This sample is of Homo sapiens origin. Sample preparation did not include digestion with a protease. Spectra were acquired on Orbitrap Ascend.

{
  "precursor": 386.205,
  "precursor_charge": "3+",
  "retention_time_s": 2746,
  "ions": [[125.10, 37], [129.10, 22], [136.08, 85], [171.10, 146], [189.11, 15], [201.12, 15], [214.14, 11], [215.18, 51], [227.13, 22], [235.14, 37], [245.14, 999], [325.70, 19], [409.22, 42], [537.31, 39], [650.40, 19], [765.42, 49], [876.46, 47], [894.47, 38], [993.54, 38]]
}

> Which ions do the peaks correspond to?
409.22 [y3 +ARY]; 537.31 [y4 +K]; 650.40 [y5 +L]; 325.70 [y5(2+)]; 765.42 [y6 +D]; 894.47 [y7 +E]; 993.54 [y8 +V]; 876.46 [y7-H2O]; 235.14 [a2]; 136.08 [immonium Y]

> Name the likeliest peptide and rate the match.
YVEDLKARY (very strong, 99%)

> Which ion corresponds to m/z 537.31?
Peak at m/z 537.31, assigned y4: the last 4 residues (KARY), charge 1+.

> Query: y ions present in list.
y3, y4, y5, y6, y7 and y8.

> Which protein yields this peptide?
Pre-mRNA-processing factor 40 homolog A (PRPF40A, O75400), residues 664 to 672.